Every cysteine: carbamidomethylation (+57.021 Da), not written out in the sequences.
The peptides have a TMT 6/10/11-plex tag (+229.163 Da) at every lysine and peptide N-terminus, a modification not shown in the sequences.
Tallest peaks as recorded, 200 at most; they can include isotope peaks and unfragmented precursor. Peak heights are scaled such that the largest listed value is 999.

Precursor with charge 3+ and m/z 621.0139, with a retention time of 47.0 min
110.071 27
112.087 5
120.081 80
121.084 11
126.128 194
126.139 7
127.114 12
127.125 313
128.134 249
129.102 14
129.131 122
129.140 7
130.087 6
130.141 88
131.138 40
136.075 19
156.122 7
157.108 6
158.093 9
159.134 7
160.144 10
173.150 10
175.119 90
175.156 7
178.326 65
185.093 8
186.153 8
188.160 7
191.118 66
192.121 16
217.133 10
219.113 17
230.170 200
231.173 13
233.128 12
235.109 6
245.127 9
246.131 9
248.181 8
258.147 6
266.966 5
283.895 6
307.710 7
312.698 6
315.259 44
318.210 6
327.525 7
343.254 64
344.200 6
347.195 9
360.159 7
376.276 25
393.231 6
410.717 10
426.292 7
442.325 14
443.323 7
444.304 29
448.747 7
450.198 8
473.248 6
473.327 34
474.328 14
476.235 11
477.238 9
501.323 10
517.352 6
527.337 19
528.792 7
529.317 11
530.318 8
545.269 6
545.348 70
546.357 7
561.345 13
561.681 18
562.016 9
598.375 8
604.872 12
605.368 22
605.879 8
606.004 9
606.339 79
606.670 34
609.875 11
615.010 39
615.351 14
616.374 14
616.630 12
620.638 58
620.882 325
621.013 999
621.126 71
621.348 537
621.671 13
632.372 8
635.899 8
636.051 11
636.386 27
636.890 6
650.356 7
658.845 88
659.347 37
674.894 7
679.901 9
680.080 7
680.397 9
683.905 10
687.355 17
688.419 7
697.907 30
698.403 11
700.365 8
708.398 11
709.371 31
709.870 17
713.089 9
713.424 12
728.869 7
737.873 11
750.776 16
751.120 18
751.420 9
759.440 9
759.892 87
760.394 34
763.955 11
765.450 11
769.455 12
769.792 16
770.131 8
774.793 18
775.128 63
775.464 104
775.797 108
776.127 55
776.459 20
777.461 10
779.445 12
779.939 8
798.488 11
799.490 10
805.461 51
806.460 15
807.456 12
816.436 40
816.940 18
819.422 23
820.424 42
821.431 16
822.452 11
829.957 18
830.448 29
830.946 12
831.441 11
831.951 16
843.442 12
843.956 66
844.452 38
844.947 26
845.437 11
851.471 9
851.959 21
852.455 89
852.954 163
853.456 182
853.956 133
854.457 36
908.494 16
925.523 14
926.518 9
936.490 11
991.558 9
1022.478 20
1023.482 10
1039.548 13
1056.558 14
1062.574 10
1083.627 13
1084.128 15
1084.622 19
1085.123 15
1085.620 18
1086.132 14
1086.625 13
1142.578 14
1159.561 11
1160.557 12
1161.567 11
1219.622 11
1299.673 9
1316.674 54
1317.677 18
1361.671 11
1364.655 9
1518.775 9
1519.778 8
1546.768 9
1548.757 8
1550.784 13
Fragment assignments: p^3+ 621.013; p^3+ isotope 621.348; tag reporter 127.125; tag reporter 128.134; intact tag 230.170; tag reporter 126.128; tag reporter 129.131; y1 175.119; y8^2+ 658.845; tag reporter 130.141; y10^2+ 759.892; b3 545.348; b10^2+ 843.956; b1 343.254; y8 1316.674; b5 805.461; a1 315.259; tag reporter 131.138; p-18^3+ 615.010; b10^2+ isotope 844.452; y8^2+ isotope 659.347; y10^2+ isotope 760.394; y9^2+ 709.371; b8^2+ 697.907; b2 444.304; b10^2+ 2nd isotope 844.947; b3-18 527.337; Imm-Y 136.075; y8 isotope 1317.677; y9^2+ isotope 709.870; y5-17 908.494; b5 isotope 806.460; y6 1056.558; y5 925.523; intact tag isotope 231.173; y6-17 1039.548; b9^2+ 779.445; b6 936.490; y7 1219.622; b8^2+ isotope 698.403; y5 isotope 926.518; y10 1518.775; internal TKYE 751.420; y8-17 1299.673; y1-17 158.093; y9-18^2+ 700.365; b9^2+ isotope 779.939; y10 isotope 1519.778; y3-17 450.198; y6^2+ 528.792; tag reporter 129.140; b2-18 426.292; b3 isotope 546.357; a3 517.352; y9^3+ 473.248; y1-18 157.108; Imm-R-17 112.087
Possible peptides:
1. ITTPYMTKYER - 99%
Mods: only the fixed ones | Formula: C79[13C]8H139N17[15N]2O23S | Theoretical neutral mass: 1860.0221 Da | Intensity explained: 55% | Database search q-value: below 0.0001 | From protein: DNA-directed RNA polymerases I, II, and III subunit RPABC2 (POLR2F, P61218) | Organism: Homo sapiens | Neutral mass: 1860.020 Da

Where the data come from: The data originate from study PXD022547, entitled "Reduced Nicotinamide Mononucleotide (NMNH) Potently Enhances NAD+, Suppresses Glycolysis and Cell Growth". The sample was obtained from Homo sapiens. Recorded for this sample: material: cultured cells. Digestion enzyme: trypsin. MS/MS on Orbitrap Fusion Lumos, fragmentation by HCD.